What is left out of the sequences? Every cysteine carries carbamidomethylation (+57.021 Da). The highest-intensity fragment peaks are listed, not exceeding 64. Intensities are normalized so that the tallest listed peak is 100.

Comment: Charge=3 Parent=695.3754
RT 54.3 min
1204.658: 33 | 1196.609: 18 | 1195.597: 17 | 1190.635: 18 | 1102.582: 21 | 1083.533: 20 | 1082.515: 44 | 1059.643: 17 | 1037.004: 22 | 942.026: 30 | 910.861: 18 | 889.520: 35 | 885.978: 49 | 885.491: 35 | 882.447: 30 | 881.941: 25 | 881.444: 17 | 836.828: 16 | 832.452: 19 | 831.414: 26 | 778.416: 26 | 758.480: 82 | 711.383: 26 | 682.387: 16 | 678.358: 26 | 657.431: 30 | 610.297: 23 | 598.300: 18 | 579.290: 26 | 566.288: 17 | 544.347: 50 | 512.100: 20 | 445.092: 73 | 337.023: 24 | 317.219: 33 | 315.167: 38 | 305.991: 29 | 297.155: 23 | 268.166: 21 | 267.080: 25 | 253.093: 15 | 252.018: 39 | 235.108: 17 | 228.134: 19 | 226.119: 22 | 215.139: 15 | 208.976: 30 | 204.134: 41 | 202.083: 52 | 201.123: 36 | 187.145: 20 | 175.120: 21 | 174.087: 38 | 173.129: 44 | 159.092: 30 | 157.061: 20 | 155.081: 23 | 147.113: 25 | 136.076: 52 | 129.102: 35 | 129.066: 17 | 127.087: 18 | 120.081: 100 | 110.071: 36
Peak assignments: y1 at 147.11, y2 at 204.13, y3 at 317.22, y5 at 544.35, y6 at 657.43, y7 at 758.48, y8 at 889.52, y11 at 1204.66, y14(2+) at 778.42, y17(2+) at 942.03, b2 at 202.08, b3 at 315.17, b10 at 1082.52, b11 at 1195.60, b11(2+) at 598.30, y1-H2O at 129.10, b3-H2O at 297.16, a2 at 174.09, immonium H at 110.07, b11 M+1 at 1196.61
First choice: NSLTIDHVSDLMTINLLGK
Est. probability: 99%
PTMs: none
Molecular formula: C90H154N24O30S
Theoretical neutral mass: 2083.0983 Da
Precursor error: +2.9 ppm
Intensity explained: 37%
Bond coverage: 12 of 18
Source protein: E3 SUMO-protein ligase KIAA1586 (KIAA1586, Q9HCI6)
Location: 723-741
Species: Homo sapiens

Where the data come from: The sample under study is from Homo sapiens. The protein sample was treated with trypsin for digestion. Peptide fragmentation: HCD.